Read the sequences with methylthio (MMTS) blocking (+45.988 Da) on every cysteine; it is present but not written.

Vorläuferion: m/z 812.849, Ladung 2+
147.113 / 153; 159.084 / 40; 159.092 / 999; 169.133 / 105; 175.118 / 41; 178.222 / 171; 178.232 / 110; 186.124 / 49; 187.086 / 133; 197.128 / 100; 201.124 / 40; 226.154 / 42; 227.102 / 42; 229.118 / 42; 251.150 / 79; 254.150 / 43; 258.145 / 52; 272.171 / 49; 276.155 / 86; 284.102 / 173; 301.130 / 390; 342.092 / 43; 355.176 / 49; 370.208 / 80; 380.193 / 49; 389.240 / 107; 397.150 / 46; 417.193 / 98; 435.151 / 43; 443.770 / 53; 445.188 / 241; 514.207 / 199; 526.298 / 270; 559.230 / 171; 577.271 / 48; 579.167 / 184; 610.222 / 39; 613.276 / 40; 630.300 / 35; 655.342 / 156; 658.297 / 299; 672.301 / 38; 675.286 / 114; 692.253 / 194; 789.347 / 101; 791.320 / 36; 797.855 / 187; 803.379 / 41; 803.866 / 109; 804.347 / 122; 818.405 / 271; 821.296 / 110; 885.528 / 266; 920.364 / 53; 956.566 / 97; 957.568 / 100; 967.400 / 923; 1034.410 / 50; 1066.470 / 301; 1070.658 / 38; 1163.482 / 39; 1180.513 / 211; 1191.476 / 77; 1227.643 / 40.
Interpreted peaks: 147.113 (y1); 159.092 (imm(W)); 251.150 (internal HL); 258.145 (y2-H2O); 276.155 (y2); 301.130 (internal WN); 380.193 (internal EHL); 389.240 (y3); 417.193 (a3); 445.188 (b3); 526.298 (y4); 559.230 (b4); 579.167 (internal CYEH); 610.222 (b9-NH3++); 630.300 (a5); 655.342 (y5); 658.297 (b5); 818.405 (y6); 967.400 (y7); 1066.470 (y8); 1163.482 (y9-NH3); 1180.513 (y9)
Putative peptide: (pyro)-QFWNVCYEHLEK (confidence 0.99)
Explained intensity: 59%
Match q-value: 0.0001
Source protein: Small subunit processome component 20 homolog (Utp20, Q5XG71)
Residues: 754-765
Observed mass: 1623.683 Da
Residues the ladder does not order: Q1-W3

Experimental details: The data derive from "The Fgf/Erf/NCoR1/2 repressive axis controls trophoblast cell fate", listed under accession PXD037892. Species of origin: Mus musculus. Protease for the digest: trypsin. Frag. method: HCD.